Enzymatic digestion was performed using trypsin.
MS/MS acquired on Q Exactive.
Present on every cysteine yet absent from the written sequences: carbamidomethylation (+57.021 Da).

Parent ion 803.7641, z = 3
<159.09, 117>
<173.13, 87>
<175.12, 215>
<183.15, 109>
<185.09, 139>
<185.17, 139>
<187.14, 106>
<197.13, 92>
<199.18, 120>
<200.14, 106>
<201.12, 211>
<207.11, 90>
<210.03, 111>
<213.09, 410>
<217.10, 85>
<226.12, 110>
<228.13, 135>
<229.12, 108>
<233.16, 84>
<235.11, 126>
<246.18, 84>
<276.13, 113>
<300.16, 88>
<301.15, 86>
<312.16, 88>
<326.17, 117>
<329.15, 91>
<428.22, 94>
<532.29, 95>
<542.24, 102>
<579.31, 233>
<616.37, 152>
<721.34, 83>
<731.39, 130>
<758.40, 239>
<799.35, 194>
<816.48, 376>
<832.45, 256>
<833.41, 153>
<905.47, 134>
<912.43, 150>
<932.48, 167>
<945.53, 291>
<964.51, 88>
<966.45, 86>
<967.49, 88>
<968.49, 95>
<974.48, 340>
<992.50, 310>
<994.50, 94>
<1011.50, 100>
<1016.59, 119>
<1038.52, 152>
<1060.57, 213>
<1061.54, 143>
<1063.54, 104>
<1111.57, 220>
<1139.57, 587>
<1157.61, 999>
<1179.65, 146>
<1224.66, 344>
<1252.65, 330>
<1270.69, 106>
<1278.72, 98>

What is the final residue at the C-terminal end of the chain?
Lysine, written K.

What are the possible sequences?
1. MRLTQGAFSFLPDLTDEQIVK, probability 0.99

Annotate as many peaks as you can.
internal-PD-CO = 185.09, b3^2 = 201.12, internal-FS-CO = 207.11, internal-PD = 213.09, internal-FS-H2O = 217.10, internal-DL = 229.12, internal-FS = 235.11, y2 = 246.18, internal-GAF = 276.13, internal-LPD = 326.17, internal-PDLTD = 542.24, y10^2 = 579.31, y5 = 616.37, y6 = 731.39, b7 = 758.40, y7 = 832.45, b8 = 905.47, y8 = 945.53, a9 = 964.51, b9-H2O = 974.48, b9 = 992.50, y9 = 1060.57, y19^2 = 1061.54, a10 = 1111.57, b10 = 1139.57, y10 = 1157.61, a11 = 1224.66, b11 = 1252.65, y11 = 1270.69

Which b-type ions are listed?
b3, b7, b8, b9, b10 and b11.

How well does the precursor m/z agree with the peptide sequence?
The computed m/z is 803.7543; the error is therefore +12.2 ppm.

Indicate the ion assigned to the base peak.
The peak at m/z 1157.61 comes from y10, that is, the last 10 residues (PDLTDEQIVK), charge 1+.